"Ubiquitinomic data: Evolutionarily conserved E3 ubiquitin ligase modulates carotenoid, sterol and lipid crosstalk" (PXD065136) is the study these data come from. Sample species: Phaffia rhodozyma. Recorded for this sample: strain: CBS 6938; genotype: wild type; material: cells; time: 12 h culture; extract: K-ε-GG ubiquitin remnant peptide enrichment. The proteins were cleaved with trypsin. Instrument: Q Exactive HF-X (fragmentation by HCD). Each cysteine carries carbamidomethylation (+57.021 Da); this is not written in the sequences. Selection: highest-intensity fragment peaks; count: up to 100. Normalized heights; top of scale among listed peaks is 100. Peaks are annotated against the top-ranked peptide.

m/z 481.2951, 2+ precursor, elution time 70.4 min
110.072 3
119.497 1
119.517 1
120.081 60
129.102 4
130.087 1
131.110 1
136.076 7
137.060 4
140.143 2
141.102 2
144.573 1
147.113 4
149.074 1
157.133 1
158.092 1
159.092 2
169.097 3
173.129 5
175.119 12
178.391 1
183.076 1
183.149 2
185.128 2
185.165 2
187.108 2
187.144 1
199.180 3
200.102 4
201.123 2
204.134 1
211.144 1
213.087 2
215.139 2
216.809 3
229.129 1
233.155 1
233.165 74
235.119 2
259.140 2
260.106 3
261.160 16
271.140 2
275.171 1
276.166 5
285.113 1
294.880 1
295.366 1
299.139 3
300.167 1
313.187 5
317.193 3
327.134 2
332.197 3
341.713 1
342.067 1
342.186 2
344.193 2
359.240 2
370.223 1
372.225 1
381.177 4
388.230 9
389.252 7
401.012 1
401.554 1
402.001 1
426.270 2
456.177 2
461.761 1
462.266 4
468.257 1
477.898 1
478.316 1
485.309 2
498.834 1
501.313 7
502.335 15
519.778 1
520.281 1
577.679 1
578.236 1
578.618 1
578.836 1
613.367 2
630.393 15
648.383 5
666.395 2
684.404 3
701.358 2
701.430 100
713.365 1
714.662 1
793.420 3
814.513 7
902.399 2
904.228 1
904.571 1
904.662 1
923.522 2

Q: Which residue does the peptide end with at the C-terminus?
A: Arginine, i.e. R.

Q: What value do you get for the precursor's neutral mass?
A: The neutral mass is 960.576 Da, from (m/z − 1.00728) × 2.

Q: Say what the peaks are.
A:
120.081  F immonium
157.133  int IA-CO
158.092  y1-NH3
175.119  y1
185.128  int IA
187.144  int IT-CO
200.102  int AQ
215.139  int IT
233.165  a2
259.140  y2-NH3
261.160  b2
276.166  y2
313.187  int IAQ
332.197  b3
372.225  y3-NH3
389.252  y3
426.270  int IAQL
485.309  y4-NH3
502.335  y4
613.367  y5-NH3
630.393  y5
684.404  y6-NH3
701.430  y6
814.513  y7

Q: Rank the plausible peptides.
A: FIAQLITR
Confidence in the match: 99%

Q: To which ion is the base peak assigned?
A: m/z 701.430, ion y6, the last 6 residues (AQLITR), charge 1+.

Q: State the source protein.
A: Thiaminase-2/PQQC (A0A0F7SLL6), residues 56 to 63.